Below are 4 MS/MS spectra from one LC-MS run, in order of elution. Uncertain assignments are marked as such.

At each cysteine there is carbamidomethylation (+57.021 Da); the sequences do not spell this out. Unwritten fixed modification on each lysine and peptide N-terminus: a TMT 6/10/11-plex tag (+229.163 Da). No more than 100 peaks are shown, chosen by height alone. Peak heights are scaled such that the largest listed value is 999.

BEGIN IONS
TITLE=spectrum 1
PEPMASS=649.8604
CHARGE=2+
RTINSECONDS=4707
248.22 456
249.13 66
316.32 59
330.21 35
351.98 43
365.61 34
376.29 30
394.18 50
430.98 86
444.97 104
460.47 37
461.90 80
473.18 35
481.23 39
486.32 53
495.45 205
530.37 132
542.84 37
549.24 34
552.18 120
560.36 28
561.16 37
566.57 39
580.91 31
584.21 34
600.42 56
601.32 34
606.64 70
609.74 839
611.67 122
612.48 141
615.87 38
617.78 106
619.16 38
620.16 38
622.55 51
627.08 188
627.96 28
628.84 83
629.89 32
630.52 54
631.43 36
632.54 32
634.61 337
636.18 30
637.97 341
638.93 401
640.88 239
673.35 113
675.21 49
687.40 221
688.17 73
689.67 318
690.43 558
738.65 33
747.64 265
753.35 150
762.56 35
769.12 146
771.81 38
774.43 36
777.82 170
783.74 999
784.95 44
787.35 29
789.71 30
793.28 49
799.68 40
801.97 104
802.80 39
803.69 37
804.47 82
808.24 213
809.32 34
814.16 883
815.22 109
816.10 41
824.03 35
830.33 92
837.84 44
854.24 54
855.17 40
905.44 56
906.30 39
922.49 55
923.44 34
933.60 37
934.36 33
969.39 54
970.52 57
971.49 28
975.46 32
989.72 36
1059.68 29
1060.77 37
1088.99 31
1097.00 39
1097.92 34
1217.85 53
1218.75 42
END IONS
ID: unidentified

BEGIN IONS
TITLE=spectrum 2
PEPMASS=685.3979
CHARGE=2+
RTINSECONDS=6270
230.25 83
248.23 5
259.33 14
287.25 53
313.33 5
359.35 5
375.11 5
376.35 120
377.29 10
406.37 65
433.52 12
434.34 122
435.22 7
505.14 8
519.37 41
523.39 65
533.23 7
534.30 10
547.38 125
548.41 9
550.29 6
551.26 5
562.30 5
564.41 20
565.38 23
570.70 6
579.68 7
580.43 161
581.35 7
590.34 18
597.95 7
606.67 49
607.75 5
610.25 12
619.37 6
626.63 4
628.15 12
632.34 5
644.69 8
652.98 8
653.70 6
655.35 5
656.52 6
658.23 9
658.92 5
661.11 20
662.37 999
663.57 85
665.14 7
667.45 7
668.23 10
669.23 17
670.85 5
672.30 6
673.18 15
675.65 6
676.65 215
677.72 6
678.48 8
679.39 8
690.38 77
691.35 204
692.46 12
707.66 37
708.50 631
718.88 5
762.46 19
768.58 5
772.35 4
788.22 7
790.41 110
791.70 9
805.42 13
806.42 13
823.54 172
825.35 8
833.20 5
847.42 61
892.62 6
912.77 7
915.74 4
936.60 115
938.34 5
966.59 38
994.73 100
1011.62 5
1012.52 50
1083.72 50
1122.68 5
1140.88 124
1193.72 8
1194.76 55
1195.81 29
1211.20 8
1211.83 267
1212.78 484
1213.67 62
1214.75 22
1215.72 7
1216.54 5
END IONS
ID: not identified

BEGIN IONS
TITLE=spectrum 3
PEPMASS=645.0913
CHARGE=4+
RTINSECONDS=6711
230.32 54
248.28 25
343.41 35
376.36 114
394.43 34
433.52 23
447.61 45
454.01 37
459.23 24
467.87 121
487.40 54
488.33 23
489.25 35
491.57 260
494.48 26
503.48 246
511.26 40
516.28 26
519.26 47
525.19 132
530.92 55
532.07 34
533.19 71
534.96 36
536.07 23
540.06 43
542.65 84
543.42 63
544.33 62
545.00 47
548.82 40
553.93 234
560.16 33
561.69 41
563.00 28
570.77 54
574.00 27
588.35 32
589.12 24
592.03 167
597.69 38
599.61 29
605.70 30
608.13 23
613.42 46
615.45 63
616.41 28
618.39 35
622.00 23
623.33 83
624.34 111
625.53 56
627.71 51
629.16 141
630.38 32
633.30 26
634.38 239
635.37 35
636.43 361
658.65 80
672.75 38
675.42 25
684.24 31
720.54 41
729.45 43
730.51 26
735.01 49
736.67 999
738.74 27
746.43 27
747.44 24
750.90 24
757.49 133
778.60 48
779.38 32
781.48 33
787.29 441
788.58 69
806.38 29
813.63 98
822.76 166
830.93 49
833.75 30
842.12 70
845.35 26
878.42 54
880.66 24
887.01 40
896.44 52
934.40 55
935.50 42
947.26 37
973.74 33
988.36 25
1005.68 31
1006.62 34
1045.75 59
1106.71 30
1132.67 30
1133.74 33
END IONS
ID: WAQGDFATPETLHVHAADILR
Confidence: fairly confident, 95%
Could also be: none
Fragment matches:
  467.87 b6^2+
  487.40 b2
  488.33 b2 M+1
  491.57 y13^3+
  503.48 b7^2+
  525.19 y14^3+
  553.93 b8^2+
  615.45 b3
  616.41 b3 M+1
  623.33 y11^2+
  636.43 y17^3+
  736.67 y13^2+
  787.29 y14^2+ or b5
  813.63 y15-H2O^2+
  822.76 y15^2+
  1005.68 b7
  1106.71 b8

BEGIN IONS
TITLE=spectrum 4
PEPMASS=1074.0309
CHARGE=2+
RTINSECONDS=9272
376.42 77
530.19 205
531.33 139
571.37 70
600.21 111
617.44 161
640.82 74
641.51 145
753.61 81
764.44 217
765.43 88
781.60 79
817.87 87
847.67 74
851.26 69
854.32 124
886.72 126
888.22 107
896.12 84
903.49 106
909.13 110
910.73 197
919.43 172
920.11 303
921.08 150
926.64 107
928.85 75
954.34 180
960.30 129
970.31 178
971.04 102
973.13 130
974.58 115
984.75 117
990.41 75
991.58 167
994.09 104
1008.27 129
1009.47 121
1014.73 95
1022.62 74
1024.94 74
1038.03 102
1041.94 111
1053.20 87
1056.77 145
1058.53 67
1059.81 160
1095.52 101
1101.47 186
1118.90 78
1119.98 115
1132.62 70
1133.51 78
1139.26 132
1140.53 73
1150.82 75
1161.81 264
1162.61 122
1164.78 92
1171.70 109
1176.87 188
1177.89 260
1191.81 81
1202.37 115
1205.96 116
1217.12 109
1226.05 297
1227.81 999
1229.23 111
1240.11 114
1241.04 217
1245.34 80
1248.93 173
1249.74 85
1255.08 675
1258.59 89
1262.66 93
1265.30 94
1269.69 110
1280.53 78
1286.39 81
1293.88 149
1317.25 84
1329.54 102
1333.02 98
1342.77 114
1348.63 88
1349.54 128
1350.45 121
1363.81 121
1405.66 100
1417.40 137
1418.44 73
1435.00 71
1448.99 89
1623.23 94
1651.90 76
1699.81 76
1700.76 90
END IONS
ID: unassigned

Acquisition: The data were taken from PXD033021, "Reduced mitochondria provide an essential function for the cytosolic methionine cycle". Sample from Paratrimastix pyriformis. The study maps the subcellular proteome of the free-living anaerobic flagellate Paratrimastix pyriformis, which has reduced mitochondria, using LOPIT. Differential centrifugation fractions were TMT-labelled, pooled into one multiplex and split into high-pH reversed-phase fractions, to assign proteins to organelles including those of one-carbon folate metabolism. Recorded for this sample: material: cells; tmt channels: differential centrifugation subcellular fractions (LOPIT). Proteins were proteolysed with trypsin. Run on Orbitrap Fusion, fragmented with CID. Fragments were measured at unit resolution, so match them within 0.5 m/z.